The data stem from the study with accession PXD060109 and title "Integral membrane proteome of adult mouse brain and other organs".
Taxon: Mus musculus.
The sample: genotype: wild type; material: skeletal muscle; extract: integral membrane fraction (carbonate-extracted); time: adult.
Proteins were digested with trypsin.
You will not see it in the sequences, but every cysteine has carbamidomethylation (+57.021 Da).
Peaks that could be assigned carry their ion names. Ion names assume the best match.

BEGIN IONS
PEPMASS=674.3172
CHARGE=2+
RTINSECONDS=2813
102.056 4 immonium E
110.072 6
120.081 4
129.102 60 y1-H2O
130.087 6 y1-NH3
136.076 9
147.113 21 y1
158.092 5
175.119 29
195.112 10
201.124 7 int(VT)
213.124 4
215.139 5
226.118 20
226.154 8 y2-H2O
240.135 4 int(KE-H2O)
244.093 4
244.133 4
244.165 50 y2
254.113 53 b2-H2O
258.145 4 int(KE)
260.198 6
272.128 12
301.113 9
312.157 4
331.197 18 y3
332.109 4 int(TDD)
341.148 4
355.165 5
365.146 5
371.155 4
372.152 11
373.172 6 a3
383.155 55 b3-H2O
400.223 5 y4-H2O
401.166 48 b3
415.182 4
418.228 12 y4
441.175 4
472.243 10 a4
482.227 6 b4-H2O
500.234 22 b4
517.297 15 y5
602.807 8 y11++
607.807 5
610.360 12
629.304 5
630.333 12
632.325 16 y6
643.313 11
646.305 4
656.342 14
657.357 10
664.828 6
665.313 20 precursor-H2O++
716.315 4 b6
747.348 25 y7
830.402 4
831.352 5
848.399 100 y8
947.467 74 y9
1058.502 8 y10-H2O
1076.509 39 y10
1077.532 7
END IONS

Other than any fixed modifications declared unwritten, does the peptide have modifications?
Reportable modification: yes; formylation on the N-terminus.

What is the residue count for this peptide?
Its length is 12 residues.

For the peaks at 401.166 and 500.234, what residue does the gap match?
Difference 99.068, in line with valine (V) (residue mass 99.068).

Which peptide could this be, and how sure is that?
[Formyl]-DKEVTDDVSSPK
Probability: 0.90
Could also be: nothing close